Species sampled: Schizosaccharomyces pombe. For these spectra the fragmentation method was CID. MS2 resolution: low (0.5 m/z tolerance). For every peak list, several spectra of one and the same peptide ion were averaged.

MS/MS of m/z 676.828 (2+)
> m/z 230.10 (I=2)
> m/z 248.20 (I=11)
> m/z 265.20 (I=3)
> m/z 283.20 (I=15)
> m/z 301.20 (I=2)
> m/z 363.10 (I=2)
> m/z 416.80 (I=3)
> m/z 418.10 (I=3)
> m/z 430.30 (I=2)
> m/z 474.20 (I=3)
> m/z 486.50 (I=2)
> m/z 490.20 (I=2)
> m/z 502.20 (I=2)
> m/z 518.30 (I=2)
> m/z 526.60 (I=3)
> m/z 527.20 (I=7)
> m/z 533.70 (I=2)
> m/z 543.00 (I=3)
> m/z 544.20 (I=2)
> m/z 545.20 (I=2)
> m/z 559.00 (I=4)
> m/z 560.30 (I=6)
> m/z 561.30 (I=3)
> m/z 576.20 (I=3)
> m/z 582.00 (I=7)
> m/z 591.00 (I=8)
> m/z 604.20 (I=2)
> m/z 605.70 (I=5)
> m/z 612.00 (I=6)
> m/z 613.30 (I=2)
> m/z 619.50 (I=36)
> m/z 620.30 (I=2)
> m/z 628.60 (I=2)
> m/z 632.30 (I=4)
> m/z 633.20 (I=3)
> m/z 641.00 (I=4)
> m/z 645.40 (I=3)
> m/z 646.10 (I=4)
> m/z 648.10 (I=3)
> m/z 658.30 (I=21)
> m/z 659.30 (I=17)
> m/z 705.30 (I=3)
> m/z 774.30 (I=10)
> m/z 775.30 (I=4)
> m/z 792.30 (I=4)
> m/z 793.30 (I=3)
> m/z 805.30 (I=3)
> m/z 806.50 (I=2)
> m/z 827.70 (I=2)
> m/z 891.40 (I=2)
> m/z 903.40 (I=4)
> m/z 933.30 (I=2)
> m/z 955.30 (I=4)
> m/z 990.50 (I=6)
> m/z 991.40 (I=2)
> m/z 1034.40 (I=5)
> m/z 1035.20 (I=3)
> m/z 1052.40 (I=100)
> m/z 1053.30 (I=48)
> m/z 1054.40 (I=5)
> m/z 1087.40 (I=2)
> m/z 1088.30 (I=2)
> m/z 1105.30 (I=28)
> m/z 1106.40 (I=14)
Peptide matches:
1. DGKPYSGWVDTK [0.99]
Elemental formula: C61H89N15O20
Calculated monoisotopic mass: 1351.6408 Da
Intensity explained: 62%
Bond coverage: 7 of 11
From protein: Fatty acid synthase subunit alpha (fas2, Q10289)
Location: 1025-1036
Protein's organism: Schizosaccharomyces pombe
Marked peaks: y9 = 1052.40, y9 isotope = 1053.30, y11(2+) = 619.50, b10 = 1105.30, b3-H2O = 283.20, b10 isotope = 1106.40, y2 = 248.20, y7-H2O = 774.30, b9 = 990.50, y9-H2O = 1034.40, y7 = 792.30, y8 = 955.30, y2-H2O = 230.10, b9 isotope = 991.40, b10-NH3 = 1088.30, b3 = 301.20, y3 = 363.10, b10-H2O = 1087.40, b8 = 891.40